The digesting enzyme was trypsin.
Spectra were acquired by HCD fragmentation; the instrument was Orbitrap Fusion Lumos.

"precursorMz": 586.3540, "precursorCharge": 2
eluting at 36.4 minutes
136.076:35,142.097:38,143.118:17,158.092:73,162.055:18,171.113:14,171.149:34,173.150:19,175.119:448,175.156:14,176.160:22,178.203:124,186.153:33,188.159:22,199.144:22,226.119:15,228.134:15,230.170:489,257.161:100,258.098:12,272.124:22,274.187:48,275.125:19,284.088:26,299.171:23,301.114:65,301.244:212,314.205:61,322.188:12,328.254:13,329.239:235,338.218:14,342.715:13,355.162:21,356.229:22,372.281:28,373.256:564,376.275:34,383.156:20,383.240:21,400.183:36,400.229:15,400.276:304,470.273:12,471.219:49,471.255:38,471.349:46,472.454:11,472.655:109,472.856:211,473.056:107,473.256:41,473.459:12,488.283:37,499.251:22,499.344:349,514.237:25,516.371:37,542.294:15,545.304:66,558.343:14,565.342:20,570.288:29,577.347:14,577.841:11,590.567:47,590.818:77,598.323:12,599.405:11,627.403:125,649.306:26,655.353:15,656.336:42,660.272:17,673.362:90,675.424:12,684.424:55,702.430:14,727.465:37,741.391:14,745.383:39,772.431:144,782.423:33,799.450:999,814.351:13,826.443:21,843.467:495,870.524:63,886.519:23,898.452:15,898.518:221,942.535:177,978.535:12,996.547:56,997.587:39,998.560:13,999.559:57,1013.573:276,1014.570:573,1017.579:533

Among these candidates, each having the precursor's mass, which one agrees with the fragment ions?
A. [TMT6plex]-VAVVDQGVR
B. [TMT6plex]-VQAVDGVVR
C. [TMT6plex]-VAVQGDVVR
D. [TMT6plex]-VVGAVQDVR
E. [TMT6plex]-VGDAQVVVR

C fits best. Matched b and y ion counts: 10 for A, 10 for B, 16 for C, 6 for D and 8 for E.

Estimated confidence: very strong, 99%
Peak assignments: 175.119 is y1 | 274.187 is y2 | 373.256 is y3 | 488.283 is y4 | 545.304 is y5 | 673.362 is y6 | 772.431 is y7 | 843.467 is y8 | 329.239 is b1 | 400.276 is b2 | 499.344 is b3 | 627.403 is b4 | 684.424 is b5 | 799.450 is b6 | 898.518 is b7 | 997.587 is b8 | 158.092 is y1-NH3 | 257.161 is y2-NH3 | 356.229 is y3-NH3 | 470.273 is y4-H2O | 471.255 is y4-NH3 | 655.353 is y6-H2O | 656.336 is y6-NH3 | 826.443 is y8-NH3 | 782.423 is b6-NH3 | 301.244 is a1 | 372.281 is a2 | 471.349 is a3 | 599.405 is a4 | 870.524 is a7 | 577.347 is p-H2O++ | 577.841 is p-NH3++ | 143.118 is int. AV-CO | 171.113 is int. AV | 171.149 is int. VV-CO | 199.144 is int. VV | 228.134 is int. VQ | 272.124 is int. GDV | 299.171 is int. AVQ | 301.114 is int. QGD | 400.183 is int. VQGD | 230.170 is whole tag